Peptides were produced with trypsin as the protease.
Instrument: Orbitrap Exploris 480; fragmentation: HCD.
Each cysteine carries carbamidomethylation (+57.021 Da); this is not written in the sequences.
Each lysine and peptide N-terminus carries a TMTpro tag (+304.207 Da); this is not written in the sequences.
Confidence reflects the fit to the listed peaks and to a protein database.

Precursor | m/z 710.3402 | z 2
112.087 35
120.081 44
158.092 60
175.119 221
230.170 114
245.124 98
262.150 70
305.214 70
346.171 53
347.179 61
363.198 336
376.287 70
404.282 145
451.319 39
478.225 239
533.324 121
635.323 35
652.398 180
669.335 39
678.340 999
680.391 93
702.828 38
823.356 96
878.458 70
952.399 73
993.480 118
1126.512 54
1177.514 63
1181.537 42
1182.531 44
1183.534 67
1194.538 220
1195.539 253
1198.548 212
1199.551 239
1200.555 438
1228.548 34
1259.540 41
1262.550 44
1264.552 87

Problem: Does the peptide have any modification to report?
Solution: Yes, record oxidation on M4.

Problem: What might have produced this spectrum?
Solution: VEFM(+15.99)DDTSR
Assignment confidence: confident, 99%
Alternatives: none in contention

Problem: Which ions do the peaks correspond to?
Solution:
112.09: imm R-NH3
120.08: imm F
158.09: y1-NH3
175.12: y1
245.12: y2-NH3
262.15: y2
305.21: tag ion
346.17: y3-NH3
363.20: y3
376.29: a1
404.28: b1
478.23: y4
533.32: b2
652.40: a3
678.34: p-CH4SO^2
680.39: b3
823.36: y7-CH4SO
878.46: b5-CH4SO
952.40: y8-CH4SO
993.48: b6-CH4SO

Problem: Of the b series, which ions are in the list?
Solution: b1, b2 and b3.

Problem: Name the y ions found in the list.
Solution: y1, y2, y3 and y4.

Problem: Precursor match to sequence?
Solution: The theoretical m/z is 710.3409, which gives an error of -1.0 ppm.